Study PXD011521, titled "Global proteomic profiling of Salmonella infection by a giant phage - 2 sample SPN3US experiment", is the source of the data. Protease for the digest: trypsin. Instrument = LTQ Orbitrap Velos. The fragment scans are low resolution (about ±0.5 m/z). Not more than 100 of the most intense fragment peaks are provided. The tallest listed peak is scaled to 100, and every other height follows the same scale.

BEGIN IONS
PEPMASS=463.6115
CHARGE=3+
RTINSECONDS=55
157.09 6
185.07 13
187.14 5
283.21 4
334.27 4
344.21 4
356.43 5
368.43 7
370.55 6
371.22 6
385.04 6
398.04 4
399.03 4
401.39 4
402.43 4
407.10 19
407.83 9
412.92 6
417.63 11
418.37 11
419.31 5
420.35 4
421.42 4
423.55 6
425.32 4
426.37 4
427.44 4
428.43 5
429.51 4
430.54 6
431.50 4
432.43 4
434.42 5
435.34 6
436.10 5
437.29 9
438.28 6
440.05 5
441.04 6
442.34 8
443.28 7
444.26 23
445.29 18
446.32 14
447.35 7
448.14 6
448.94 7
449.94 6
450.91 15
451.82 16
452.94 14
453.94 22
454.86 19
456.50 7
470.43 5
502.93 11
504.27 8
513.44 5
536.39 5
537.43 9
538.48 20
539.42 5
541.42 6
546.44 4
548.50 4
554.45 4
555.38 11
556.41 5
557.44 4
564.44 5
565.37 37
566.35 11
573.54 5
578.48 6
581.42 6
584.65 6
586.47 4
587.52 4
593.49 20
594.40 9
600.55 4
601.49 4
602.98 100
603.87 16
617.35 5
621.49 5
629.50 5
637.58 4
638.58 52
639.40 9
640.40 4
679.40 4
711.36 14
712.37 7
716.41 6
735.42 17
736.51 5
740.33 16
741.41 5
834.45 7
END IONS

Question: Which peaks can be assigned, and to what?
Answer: y12^2 602.98 | y13^2 638.58 | y5 or b12^2 565.37 | y11^2 538.48 | y7 735.42 | b8 711.36 | b2 185.07 | y8^2 417.63 | b6 555.38 | y10^2 502.93 | y8 834.45 | b8 iso1 712.37 | y7 iso1 736.51

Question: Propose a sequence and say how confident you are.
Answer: IAEAAVVGIPHAIK
P(correct): 99%
Lower-ranked matches: none

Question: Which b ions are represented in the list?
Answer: b2, b6 and b8.